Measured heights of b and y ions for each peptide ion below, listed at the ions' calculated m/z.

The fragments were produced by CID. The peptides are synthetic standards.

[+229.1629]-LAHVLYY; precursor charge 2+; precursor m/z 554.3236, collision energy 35
mass=325.71;height=39.0 b4^2
mass=343.25;height=2.0 b1
mass=345.14;height=27.0 y2
mass=382.26;height=81.0 b5^2
mass=414.29;height=8.0 b2
mass=458.23;height=4.0 y3
mass=463.79;height=100.0 b6^2
mass=650.42;height=18.0 b4
mass=763.50;height=39.0 b5
mass=926.57;height=1.0 b6

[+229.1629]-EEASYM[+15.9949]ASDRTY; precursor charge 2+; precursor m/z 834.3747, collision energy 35
mass=283.13;height=2.0 y2
mass=359.21;height=23.0 b1
mass=439.23;height=100.0 y3
mass=488.26;height=46.0 b2
mass=554.26;height=5.0 y4
mass=559.29;height=22.0 b3
mass=641.29;height=4.0 y5
mass=646.32;height=20.0 b4
mass=693.31;height=38.0 b10^2
mass=712.33;height=18.0 y6
mass=743.84;height=21.0 b11^2
mass=809.39;height=21.0 b5
mass=859.36;height=6.0 y7
mass=956.42;height=16.0 b6
mass=1022.42;height=8.0 y8
mass=1027.46;height=19.0 b7
mass=1109.46;height=11.0 y9
mass=1114.49;height=6.0 b8
mass=1180.49;height=26.0 y10
mass=1229.52;height=64.0 b9
mass=1309.54;height=15.0 y11

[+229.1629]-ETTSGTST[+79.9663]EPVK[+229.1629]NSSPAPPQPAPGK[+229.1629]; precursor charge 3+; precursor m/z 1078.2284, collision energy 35
mass=359.21;height=4.0 b1
mass=376.28;height=6.0 y1
mass=433.30;height=2.0 y2
mass=460.26;height=5.0 b2
mass=510.81;height=31.0 y8^2
mass=530.35;height=47.0 y3
mass=546.32;height=1.0 y9^2
mass=561.31;height=1.0 b3
mass=594.85;height=5.0 y10^2
mass=601.39;height=3.0 y4
mass=638.37;height=3.0 y11^2
mass=648.34;height=3.0 b4
mass=698.44;height=54.0 y5
mass=705.36;height=3.0 b5
mass=738.90;height=1.0 y13^2
mass=806.41;height=7.0 b6
mass=826.50;height=3.0 y6
mass=878.94;height=10.0 b12^2
mass=893.44;height=13.0 b7
mass=917.53;height=16.0 y14^2
mass=923.55;height=12.0 y7
mass=935.96;height=6.0 b13^2
mass=967.07;height=3.0 y15^2
mass=979.48;height=6.0 b14^2
mass=1015.59;height=56.0 y16^2
mass=1020.60;height=100.0 y8
mass=1023.00;height=22.0 b15^2
mass=1080.11;height=1.0 y17^2
mass=1091.64;height=3.0 y9
mass=1107.04;height=36.0 b17^2
mass=1155.57;height=5.0 b18^2
mass=1170.62;height=8.0 y18^2
mass=1188.69;height=24.0 y10
mass=1203.50;height=10.0 b9
mass=1204.09;height=4.0 b19^2
mass=1214.14;height=8.0 y19^2
mass=1264.66;height=7.0 y20^2
mass=1268.12;height=14.0 b20^2
mass=1275.73;height=8.0 y11
mass=1293.17;height=9.0 y21^2
mass=1300.55;height=1.0 b10
mass=1316.65;height=3.0 b21^2
mass=1336.69;height=18.0 y22^2
mass=1352.17;height=19.0 b22^2
mass=1362.76;height=5.0 y12
mass=1387.21;height=64.0 y23^2
mass=1399.62;height=3.0 b11
mass=1437.74;height=2.0 y24^2
mass=1476.80;height=4.0 y13
mass=1756.88;height=1.0 b12

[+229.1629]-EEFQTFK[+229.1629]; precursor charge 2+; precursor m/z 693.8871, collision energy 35
mass=359.21;height=52.0 b1
mass=376.28;height=51.0 y1
mass=488.26;height=97.0 b2
mass=523.34;height=55.0 y2
mass=624.39;height=79.0 y3
mass=635.32;height=49.0 b3
mass=752.45;height=46.0 y4
mass=763.38;height=64.0 b4
mass=864.43;height=39.0 b5
mass=899.52;height=100.0 y5
mass=1011.50;height=34.0 b6
mass=1028.56;height=61.0 y6

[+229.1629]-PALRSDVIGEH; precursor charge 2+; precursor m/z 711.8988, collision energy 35
mass=285.12;height=1.0 y2
mass=342.14;height=9.0 y3
mass=398.26;height=4.0 b2
mass=435.26;height=18.0 b6^2
mass=455.22;height=6.0 y4
mass=484.79;height=10.0 b7^2
mass=511.34;height=2.0 b3
mass=541.33;height=10.0 b8^2
mass=554.29;height=16.0 y5
mass=569.84;height=17.0 b9^2
mass=634.36;height=100.0 b10^2
mass=667.45;height=20.0 b4
mass=669.32;height=4.0 y6
mass=754.48;height=2.0 b5
mass=756.35;height=4.0 y7
mass=869.50;height=30.0 b6
mass=912.45;height=3.0 y8
mass=968.57;height=12.0 b7
mass=1025.54;height=3.0 y9
mass=1081.66;height=15.0 b8
mass=1096.57;height=2.0 y10
mass=1138.68;height=6.0 b9
mass=1267.72;height=35.0 b10

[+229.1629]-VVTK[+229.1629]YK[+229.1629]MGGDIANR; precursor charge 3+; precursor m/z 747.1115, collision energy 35
mass=329.24;height=4.0 b1
mass=360.20;height=1.0 y3
mass=428.31;height=2.0 b2
mass=443.81;height=1.0 b4^2
mass=473.28;height=33.0 y4
mass=525.34;height=1.0 b5^2
mass=529.35;height=1.0 b3
mass=588.31;height=3.0 y5
mass=595.83;height=2.0 y9^2
mass=677.36;height=2.0 y10^2
mass=702.35;height=5.0 y7
mass=703.97;height=10.0 b6^2
mass=769.49;height=3.0 b7^2
mass=798.00;height=2.0 b8^2
mass=826.51;height=2.0 b9^2
mass=833.39;height=4.0 y8
mass=855.99;height=3.0 y11^2
mass=884.03;height=100.0 b10^2
mass=886.61;height=2.0 b4
mass=906.51;height=8.0 y12^2
mass=940.57;height=4.0 b11^2
mass=956.05;height=20.0 y13^2
mass=976.09;height=5.0 b12^2
mass=1033.11;height=19.0 b13^2
mass=1049.68;height=1.0 b5

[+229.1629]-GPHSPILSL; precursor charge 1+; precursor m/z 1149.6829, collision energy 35
mass=384.24;height=2.0 b2
mass=521.30;height=27.0 b3
mass=542.35;height=5.0 y5
mass=608.34;height=82.0 b4
mass=629.39;height=5.0 y6
mass=705.39;height=7.0 b5
mass=766.45;height=4.0 y7
mass=818.47;height=71.0 b6
mass=863.50;height=26.0 y8
mass=931.56;height=100.0 b7
mass=1018.59;height=56.0 b8

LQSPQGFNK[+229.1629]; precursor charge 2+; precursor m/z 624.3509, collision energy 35
mass=242.15;height=9.0 b2
mass=329.18;height=8.0 b3
mass=376.28;height=10.0 y1
mass=411.74;height=5.0 y5^2
mass=460.26;height=91.0 y6^2
mass=490.32;height=25.0 y2
mass=503.78;height=100.0 y7^2
mass=554.29;height=3.0 b5
mass=567.81;height=3.0 y8^2
mass=611.31;height=2.0 b6
mass=637.39;height=7.0 y3
mass=694.41;height=21.0 y4
mass=758.38;height=8.0 b7
mass=822.47;height=4.0 y5
mass=872.43;height=3.0 b8
mass=919.52;height=29.0 y6
mass=1006.55;height=27.0 y7

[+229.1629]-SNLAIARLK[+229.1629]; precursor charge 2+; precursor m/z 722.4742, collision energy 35
mass=317.20;height=13.1 b1
mass=358.75;height=3.3 y4^2
mass=376.28;height=62.3 y1
mass=415.29;height=3.3 y5^2
mass=431.25;height=41.0 b2
mass=450.81;height=3.3 y6^2
mass=478.30;height=34.4 b7^2
mass=489.36;height=37.7 y2
mass=507.36;height=13.1 y7^2
mass=534.84;height=14.8 b8^2
mass=544.33;height=78.7 b3
mass=564.38;height=11.5 y8^2
mass=615.37;height=100.0 b4
mass=645.46;height=39.4 y3
mass=716.50;height=45.9 y4
mass=728.45;height=19.7 b5
mass=799.49;height=14.8 b6
mass=829.58;height=37.7 y5
mass=900.62;height=70.5 y6
mass=955.59;height=36.1 b7
mass=1013.70;height=27.9 y7
mass=1068.67;height=31.2 b8
mass=1127.75;height=32.8 y8

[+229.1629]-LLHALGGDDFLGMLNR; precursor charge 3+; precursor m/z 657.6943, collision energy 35
mass=289.16;height=4.0 y2
mass=297.20;height=50.0 b3^2
mass=332.72;height=58.0 b4^2
mass=343.25;height=11.0 b1
mass=389.26;height=21.0 b5^2
mass=402.25;height=13.0 y3
mass=417.77;height=21.0 b6^2
mass=446.28;height=13.0 b7^2
mass=456.34;height=37.0 b2
mass=503.80;height=30.0 b8^2
mass=533.29;height=11.0 y4
mass=561.31;height=100.0 b9^2
mass=569.27;height=1.0 y10^2
mass=590.31;height=91.0 y5
mass=593.40;height=32.0 b3
mass=597.78;height=2.0 y11^2
mass=634.85;height=79.0 b10^2
mass=664.43;height=12.0 b4
mass=689.84;height=4.0 y13^2
mass=691.39;height=51.0 b11^2
mass=703.39;height=41.0 y6
mass=719.90;height=35.0 b12^2
mass=758.37;height=3.0 y14^2
mass=777.52;height=9.0 b5
mass=785.42;height=14.0 b13^2
mass=834.54;height=3.0 b6
mass=841.96;height=7.0 b14^2
mass=850.46;height=21.0 y7
mass=891.56;height=1.0 b7
mass=898.98;height=2.0 b15^2
mass=965.49;height=16.0 y8
mass=1080.51;height=7.0 y9
mass=1121.62;height=2.0 b9
mass=1137.54;height=11.0 y10
mass=1194.56;height=32.0 y11
mass=1307.64;height=7.0 y12
mass=1378.68;height=1.0 y13

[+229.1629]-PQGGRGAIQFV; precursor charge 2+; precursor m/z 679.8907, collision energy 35
mass=265.15;height=4.0 y2
mass=363.22;height=3.0 b5^2
mass=391.73;height=2.0 b6^2
mass=393.21;height=7.0 y3
mass=395.73;height=3.0 y7^2
mass=427.25;height=9.0 b7^2
mass=452.75;height=1.0 y9^2
mass=455.28;height=7.0 b2
mass=483.79;height=13.0 b8^2
mass=506.30;height=4.0 y4
mass=512.30;height=5.0 b3
mass=516.78;height=3.0 y10^2
mass=547.82;height=83.0 b9^2
mass=569.32;height=4.0 b4
mass=577.33;height=5.0 y5
mass=621.35;height=100.0 b10^2
mass=634.36;height=7.0 y6
mass=725.43;height=4.0 b5
mass=782.45;height=2.0 b6
mass=790.46;height=3.0 y7
mass=847.48;height=3.0 y8
mass=853.48;height=3.0 b7
mass=904.50;height=11.0 y9
mass=966.57;height=9.0 b8
mass=1032.56;height=5.0 y10
mass=1094.63;height=9.0 b9

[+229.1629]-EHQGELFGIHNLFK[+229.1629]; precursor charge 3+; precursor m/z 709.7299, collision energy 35
mass=248.64;height=1.4 b2^2
mass=341.18;height=2.8 b4^2
mass=359.21;height=5.6 b1
mass=375.74;height=2.8 y4^2
mass=376.28;height=29.2 y1
mass=405.70;height=15.3 b5^2
mass=444.27;height=15.3 y5^2
mass=462.24;height=15.3 b6^2
mass=496.27;height=6.9 b2
mass=500.81;height=2.8 y6^2
mass=523.34;height=52.8 y2
mass=529.32;height=4.2 y7^2
mass=535.78;height=8.3 b7^2
mass=564.29;height=36.1 b8^2
mass=602.86;height=5.6 y8^2
mass=620.83;height=13.9 b9^2
mass=624.33;height=5.6 b3
mass=636.43;height=37.5 y3
mass=659.40;height=9.7 y9^2
mass=681.35;height=5.6 b4
mass=689.36;height=52.8 b10^2
mass=723.92;height=2.8 y10^2
mass=746.38;height=100.0 b11^2
mass=750.47;height=54.2 y4
mass=752.43;height=5.6 y11^2
mass=802.92;height=48.6 b12^2
mass=810.39;height=20.8 b5
mass=816.46;height=2.8 y12^2
mass=876.46;height=15.3 b13^2
mass=884.99;height=13.9 y13^2
mass=887.53;height=25.0 y5
mass=923.48;height=9.7 b6
mass=1000.61;height=1.4 y6
mass=1057.64;height=4.2 y7
mass=1070.55;height=9.7 b7
mass=1127.57;height=9.7 b8
mass=1204.70;height=1.4 y8
mass=1240.65;height=27.8 b9

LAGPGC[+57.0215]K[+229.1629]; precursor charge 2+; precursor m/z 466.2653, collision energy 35
mass=185.13;height=1.0 b2
mass=242.15;height=1.0 b3
mass=345.69;height=35.0 y4^2
mass=374.20;height=100.0 y5^2
mass=376.28;height=8.0 y1
mass=396.22;height=2.0 b5
mass=409.72;height=11.0 y6^2
mass=536.31;height=4.0 y2
mass=556.25;height=3.0 b6
mass=593.33;height=3.0 y3
mass=690.38;height=2.0 y4
mass=747.40;height=3.0 y5

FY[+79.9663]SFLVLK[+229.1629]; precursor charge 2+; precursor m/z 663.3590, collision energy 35
mass=376.28;height=56.0 y1
mass=391.11;height=15.0 b2
mass=424.79;height=2.0 y5^2
mass=478.14;height=7.0 b3
mass=489.36;height=100.0 y2
mass=588.43;height=37.0 y3
mass=589.82;height=36.0 y7^2
mass=625.21;height=31.0 b4
mass=701.51;height=12.0 y4
mass=738.29;height=13.0 b5
mass=837.36;height=27.0 b6
mass=848.58;height=6.0 y5
mass=935.61;height=7.0 y6
mass=950.44;height=10.0 b7